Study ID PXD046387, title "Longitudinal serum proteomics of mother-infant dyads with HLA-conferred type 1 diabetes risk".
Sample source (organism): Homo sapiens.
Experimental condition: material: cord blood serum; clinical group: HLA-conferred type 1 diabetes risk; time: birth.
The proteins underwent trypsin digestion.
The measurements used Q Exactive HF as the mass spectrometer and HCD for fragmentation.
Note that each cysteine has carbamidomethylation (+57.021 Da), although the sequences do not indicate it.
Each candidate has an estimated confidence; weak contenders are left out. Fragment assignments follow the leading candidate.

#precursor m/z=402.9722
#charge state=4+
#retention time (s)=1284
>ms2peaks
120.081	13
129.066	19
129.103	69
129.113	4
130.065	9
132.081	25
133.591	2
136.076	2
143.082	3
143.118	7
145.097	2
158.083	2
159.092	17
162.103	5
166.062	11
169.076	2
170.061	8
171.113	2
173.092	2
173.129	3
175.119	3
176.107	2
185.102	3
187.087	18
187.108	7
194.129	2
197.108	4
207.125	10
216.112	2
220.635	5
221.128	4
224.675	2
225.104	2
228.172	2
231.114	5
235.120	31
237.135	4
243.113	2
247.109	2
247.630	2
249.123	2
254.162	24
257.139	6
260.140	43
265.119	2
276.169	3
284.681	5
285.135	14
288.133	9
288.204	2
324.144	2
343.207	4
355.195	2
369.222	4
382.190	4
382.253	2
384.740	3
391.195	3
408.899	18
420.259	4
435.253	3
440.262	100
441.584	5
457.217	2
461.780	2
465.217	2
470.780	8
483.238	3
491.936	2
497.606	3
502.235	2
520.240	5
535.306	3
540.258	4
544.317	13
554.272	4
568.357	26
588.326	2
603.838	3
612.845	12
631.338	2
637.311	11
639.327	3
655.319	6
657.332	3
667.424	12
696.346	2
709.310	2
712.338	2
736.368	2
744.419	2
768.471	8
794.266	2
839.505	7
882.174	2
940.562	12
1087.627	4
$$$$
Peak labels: y4 = 440.26, a2 = 260.14, internal PH = 235.12, y5 = 568.36, internal PR = 254.16, y11^3 = 408.90, W immonium = 159.09, internal HF = 285.14, y10^2 = 544.32, F immonium = 120.08, y9 = 940.56, y6 = 667.42, y11^2 = 612.85, internal PH-CO = 207.13, b2 = 288.13, y9^2 = 470.78, y7 = 768.47, y2 = 187.11, y8 = 839.51, internal HF-CO = 257.14, internal PHFTAT = 655.32, y4^2 = 220.64, internal FT-H2O = 231.11, y5^2 = 284.68, y10 = 1087.63, internal FT-CO = 221.13, internal PHF = 382.19, R immonium = 129.11, y8^2 = 420.26, internal PHFTA = 554.27, y3 = 343.21, internal PHFT = 483.24, y10-H2O^2 = 535.31, y7^2 = 384.74, y11-H2O^2 = 603.84, y5-NH3^2 = 276.17, internal FT = 249.12, internal HFTA = 457.22, internal TA-CO = 145.10, internal TA = 173.09, internal VK = 228.17, y9-H2O^2 = 461.78, internal KPR = 382.25
Peptide: TWPHFTATVKPRPA
ID confidence: 99%
Precursor error: +1.5 ppm | Bond coverage: 11 of 13 | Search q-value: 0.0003 | From protein: N-acetylmuramoyl-L-alanine amidase (PGLYRP2, Q96PD5) | Taxon: Homo sapiens | Observed mass: 1607.860 Da | Peptide ends: one end was not made by the enzyme | Order not shown by the fragments: T1-W2, P13-A14